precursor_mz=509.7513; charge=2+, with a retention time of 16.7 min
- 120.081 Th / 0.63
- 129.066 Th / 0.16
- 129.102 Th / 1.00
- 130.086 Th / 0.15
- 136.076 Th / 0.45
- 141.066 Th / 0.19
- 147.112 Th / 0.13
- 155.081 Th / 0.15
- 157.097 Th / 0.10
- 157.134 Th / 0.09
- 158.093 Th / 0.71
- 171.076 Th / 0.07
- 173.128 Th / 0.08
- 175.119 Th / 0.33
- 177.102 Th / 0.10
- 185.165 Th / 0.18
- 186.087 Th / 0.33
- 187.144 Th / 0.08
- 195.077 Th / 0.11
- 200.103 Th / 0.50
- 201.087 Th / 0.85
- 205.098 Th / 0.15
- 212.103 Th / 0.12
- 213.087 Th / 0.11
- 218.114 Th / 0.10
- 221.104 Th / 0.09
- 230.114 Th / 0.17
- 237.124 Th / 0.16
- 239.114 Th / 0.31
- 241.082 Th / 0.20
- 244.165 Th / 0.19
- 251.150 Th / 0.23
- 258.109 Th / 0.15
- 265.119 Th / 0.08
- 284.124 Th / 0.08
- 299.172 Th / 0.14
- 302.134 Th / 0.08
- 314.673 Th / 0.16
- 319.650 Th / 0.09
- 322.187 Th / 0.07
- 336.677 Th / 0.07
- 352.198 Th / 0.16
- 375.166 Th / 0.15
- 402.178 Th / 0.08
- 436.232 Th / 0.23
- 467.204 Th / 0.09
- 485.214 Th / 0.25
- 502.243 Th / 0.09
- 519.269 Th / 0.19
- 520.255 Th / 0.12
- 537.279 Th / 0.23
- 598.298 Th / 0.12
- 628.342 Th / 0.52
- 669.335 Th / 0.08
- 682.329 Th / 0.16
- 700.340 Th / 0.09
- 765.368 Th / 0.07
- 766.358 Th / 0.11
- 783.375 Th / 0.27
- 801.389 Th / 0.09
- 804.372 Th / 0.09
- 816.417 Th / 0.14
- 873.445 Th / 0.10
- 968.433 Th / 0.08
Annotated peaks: 218.11 (y2); 186.09 (b2); 299.17 (b3); 436.23 (b4); 537.28 (b5); 700.34 (b6); 801.39 (b7); 200.10 (y2-H2O); 201.09 (y2-NH3); 302.13 (y3-NH3); 519.27 (b5-H2O); 520.26 (b5-NH3); 682.33 (b6-H2O); 783.38 (b7-H2O); 158.09 (a2); 322.19 (int(AIH)); 352.20 (int(IHT)); 402.18 (int(HTY)); 136.08 (Imm-Y)
Putative IDs: {"NAIHTYTQA": "99%"}
Chemical formula: C44H67N13O15
Precursor error: +0.1 ppm
Explained intensity: 39%
Source protein: Catalase (Cat, P24270)
Position in protein: 507-515
Taxon: Mus musculus
Measured neutral mass: 1017.488 Da

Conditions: Sample: Mus musculus. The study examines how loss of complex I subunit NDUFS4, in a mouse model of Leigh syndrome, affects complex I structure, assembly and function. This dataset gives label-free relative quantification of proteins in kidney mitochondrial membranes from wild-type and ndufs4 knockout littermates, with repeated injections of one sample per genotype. Digest: trypsin. Measured on Q Exactive HF (HCD).